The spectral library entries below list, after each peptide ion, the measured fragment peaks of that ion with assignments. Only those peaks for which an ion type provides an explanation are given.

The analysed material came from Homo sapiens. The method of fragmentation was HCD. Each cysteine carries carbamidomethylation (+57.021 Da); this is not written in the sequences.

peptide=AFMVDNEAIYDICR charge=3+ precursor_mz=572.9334
(102.0558 23) = immonium E
(104.0538 14) = immonium M
(120.0815 98) = immonium F
(133.0433 7) = immonium C(cam)
(136.0763 69) = immonium Y
(175.1198 30) = y1
(187.1085 15) = int(VD-CO)
(191.1188 42) = a2
(201.1241 55) = int(DI-CO)
(215.1030 7) = int(VD)
(219.1138 25) = b2
(229.1183 16) = int(DI)
(230.0784 8) = int(DN)
(244.0936 16) = int(NE)
(315.1300 6) = int(NEA)
(318.1235 10) = y2-NH3
(335.1503 16) = y2
(350.1555 10) = b3
(359.1202 7) = int(DNE)
(363.6693 8) = y5^2
(448.2359 53) = y3
(563.2628 48) = y4
(726.3261 100) = y5
(790.3057 8) = b7-NH3
(807.3354 10) = b7
(839.4101 35) = y6
(910.4534 14) = y7
Probability correct: 0.99

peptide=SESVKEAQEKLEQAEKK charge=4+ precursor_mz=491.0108
(147.1126 22) = y1
(159.1127 56) = int(SV-CO)
(187.1078 11) = int(SV)
(189.0868 100) = a2
(199.0709 5) = b2-H2O
(200.1025 5) = int(AQ)
(217.0817 42) = b2
(240.1339 26) = int(KE-H2O)
(257.1971 5) = y2-H2O
(258.1451 5) = int(KE)
(275.2074 26) = y2
(286.1038 7) = b3-H2O
(311.1345 7) = int(EAQ-H2O)
(329.1455 8) = int(EAQ)
(329.1833 5) = int(KEA)
(386.2419 5) = y3-H2O
(404.2505 6) = y3
(444.2458 5) = int(ESVK)
(475.2883 11) = y4
(520.2855 17) = y13^3
(553.3129 5) = y14^3
(582.3177 32) = y15^3
(603.3477 10) = y5
(606.8342 5) = y10-H2O^2
(607.3285 10) = y10-NH3^2
(625.3351 7) = y16^3
(642.8392 6) = y11-NH3^2
(651.3572 15) = y11^2
(706.8724 16) = y12-H2O^2
(714.3755 11) = y6-H2O
(715.8773 29) = y12^2
(732.3879 18) = y6
(771.4108 10) = y13-NH3^2
(779.9233 33) = y13^2
(827.4565 7) = y7-H2O
(828.4374 5) = y7-NH3
(845.4717 23) = y7
(973.5704 8) = y8
(1102.6139 4) = y9
Probability correct: 0.99

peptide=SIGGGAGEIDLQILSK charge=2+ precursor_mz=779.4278
(129.1028 9) = y1-H2O
(130.0868 3) = y1-NH3
(147.1132 11) = y1
(172.0716 14) = int(GGG)
(173.1284 100) = a2
(187.0715 4) = int(GE)
(201.1232 23) = b2
(216.1344 2) = y2-H2O
(234.1447 23) = y2
(240.1351 2) = b3-H2O
(242.1506 3) = int(LQ)
(243.1091 10) = int(GGGA)
(258.1455 3) = b3
(347.2284 24) = y3
(354.1779 7) = b5-H2O
(357.1770 10) = int(DLQ)
(425.2131 6) = b6-H2O
(460.3135 20) = y4
(470.2613 11) = int(IDLQ)
(571.3497 3) = y5-NH3
(588.3730 13) = y5
(611.2822 3) = b8-H2O
(629.2860 3) = b8
(701.4559 20) = y6
(816.4806 39) = y7
(929.5654 36) = y8
(1058.6155 11) = y9
(1097.6068 3) = y10-H2O
(1115.6284 55) = y10
(1186.6665 11) = y11
(1243.6840 9) = y12
(1300.7098 9) = y13
(1357.7372 33) = y14
Probability correct: 0.99